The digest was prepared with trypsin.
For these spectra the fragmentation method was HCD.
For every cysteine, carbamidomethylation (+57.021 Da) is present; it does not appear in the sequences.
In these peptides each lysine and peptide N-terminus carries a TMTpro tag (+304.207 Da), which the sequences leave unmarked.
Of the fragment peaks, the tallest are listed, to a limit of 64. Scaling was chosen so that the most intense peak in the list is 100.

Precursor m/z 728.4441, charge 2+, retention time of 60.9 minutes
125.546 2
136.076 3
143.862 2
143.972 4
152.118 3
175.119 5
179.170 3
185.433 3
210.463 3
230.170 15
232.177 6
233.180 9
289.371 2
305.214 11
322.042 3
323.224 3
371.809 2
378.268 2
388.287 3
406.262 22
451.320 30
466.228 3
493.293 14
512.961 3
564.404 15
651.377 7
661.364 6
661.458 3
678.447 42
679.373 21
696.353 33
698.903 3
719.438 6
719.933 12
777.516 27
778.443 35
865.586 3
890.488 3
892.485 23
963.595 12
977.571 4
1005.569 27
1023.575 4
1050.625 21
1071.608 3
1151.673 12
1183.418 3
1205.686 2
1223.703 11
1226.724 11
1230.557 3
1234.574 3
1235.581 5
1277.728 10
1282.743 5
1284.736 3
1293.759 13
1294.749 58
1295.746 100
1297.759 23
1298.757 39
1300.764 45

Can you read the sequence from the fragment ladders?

Precursor m/z = 728.4441, charge = 2+, neutral mass = 1454.874 Da.

From a start of water plus a proton (19.018), the y ions read from the C-terminal end:
y1 451.320: +432.302 = K(+304.21)
y2 564.404: +113.084 = L/I
y3 678.447: +114.043 = N
y4 777.516: +99.069 = V
y5 963.595: +186.079 = W
y6 1050.625: +87.030 = S
Mass difference, last y ion to MH+: 405.26 = T with the terminal +304.21

From a start of one proton (1.007), the b ions read from the N-terminal end:
b1 406.262: +405.255 = T with the terminal +304.21
b2 493.293: +87.031 = S
b3 679.373: +186.080 = W
b4 778.443: +99.070 = V
b5 892.485: +114.042 = N
b6 1005.569: +113.084 = L/I
MH+ minus water minus the last b ion: 432.30 = K(+304.21)

Peptide match TSWVNLK; calc. mass 1454.874 Da. The mass differences alone cannot distinguish L from I.

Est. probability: 0.99
Assigned peaks: cleaved tag at 305.21 | a1 at 378.27 | b1 at 406.26 | y1 at 451.32 | b2 at 493.29 | y2 at 564.40 | a3 at 651.38 | b3-18 at 661.36 | y3 at 678.45 | b3 at 679.37 | p-18^2 at 719.44 | p-17^2 at 719.93 | y4 at 777.52 | b4 at 778.44 | b5 at 892.49 | y5 at 963.60 | a6 at 977.57 | b6 at 1005.57 | y6 at 1050.63